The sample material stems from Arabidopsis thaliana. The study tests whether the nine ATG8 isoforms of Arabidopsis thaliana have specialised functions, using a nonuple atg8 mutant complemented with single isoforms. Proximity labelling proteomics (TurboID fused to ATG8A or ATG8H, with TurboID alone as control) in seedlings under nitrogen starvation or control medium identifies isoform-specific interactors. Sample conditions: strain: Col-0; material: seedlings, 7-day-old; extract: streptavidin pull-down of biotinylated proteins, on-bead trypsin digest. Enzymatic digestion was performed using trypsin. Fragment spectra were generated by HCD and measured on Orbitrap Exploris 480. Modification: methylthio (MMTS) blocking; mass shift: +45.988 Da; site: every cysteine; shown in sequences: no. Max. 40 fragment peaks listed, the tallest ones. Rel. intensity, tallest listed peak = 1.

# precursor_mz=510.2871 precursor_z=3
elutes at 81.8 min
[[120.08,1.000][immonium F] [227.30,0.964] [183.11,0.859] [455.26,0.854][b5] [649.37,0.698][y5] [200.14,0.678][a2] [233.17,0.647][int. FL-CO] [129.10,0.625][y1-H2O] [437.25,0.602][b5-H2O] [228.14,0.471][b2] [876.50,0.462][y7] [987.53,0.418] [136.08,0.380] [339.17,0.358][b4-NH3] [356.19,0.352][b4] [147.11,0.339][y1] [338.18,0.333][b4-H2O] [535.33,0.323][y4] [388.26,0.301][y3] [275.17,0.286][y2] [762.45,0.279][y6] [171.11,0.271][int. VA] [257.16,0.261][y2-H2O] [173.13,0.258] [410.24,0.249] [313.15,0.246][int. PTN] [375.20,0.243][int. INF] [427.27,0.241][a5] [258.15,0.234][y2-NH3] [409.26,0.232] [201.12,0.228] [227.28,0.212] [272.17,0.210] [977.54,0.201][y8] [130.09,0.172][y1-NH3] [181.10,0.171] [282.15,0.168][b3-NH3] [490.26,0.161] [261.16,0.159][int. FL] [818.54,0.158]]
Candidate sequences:
#1 QVAGVPTNINFLQK [0.99]
Calculated mass: 1527.8409 Da
Explained intensity: 71%
Bond coverage: 11 of 13
Observed mass: 1527.839 Da